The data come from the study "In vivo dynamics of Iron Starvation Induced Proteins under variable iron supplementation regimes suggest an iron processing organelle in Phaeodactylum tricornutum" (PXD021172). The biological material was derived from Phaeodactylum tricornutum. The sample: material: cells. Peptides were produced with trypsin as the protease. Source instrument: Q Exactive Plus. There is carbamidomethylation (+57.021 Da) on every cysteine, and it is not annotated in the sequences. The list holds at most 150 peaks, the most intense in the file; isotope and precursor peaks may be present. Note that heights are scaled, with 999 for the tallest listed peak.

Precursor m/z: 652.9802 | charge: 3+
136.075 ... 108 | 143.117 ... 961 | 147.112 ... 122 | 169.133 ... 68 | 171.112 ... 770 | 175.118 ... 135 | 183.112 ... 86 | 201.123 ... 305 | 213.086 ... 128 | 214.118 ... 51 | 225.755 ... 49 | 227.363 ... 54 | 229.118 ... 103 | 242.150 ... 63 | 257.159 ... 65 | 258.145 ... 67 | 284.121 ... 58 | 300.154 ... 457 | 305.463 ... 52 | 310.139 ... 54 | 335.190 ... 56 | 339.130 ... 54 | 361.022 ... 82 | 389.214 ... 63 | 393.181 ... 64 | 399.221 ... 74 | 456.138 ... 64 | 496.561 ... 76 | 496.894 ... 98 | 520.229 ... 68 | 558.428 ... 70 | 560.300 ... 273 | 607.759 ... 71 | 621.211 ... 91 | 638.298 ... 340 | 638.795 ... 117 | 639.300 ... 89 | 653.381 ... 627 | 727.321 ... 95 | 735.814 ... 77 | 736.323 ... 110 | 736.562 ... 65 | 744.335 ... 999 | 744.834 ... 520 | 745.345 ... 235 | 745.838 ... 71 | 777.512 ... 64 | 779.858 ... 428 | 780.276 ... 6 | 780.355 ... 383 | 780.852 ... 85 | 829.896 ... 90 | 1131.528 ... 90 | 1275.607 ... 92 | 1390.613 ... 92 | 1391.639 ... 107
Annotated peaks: y1 147.11, y3 389.21, y9 1131.53, y11(2+) 638.30, y12 1390.61, y13(2+) 744.34, y14(2+) 779.86, b2 171.11, b3 300.15, b4 399.22, y2-H2O 257.16, y2-NH3 258.15, y13-NH3(2+) 735.81, a2 143.12, internal-VE-CO 201.12, internal-PD 213.09, internal-VE 229.12, internal-APD 284.12, y11(2+) 13C 638.80, y11(2+) 13C2 639.30, y13(2+) 13C 744.83, y14(2+) 13C 780.36, y14(2+) 13C2 780.85
Best candidate: AVEVAPDGSEQEREANQK (prob. 99%)
Modified residues: none
Mass error: +0.2 ppm
Bond coverage: 9 of 17
Protein match: J domain-containing protein (PTTT1_LOCUS52763, A0A8J9SIL8)
Precursor neutral mass: 1955.919 Da
Stretches of unproven order: A1-V2, G8-S9, E10-A15, N16-Q17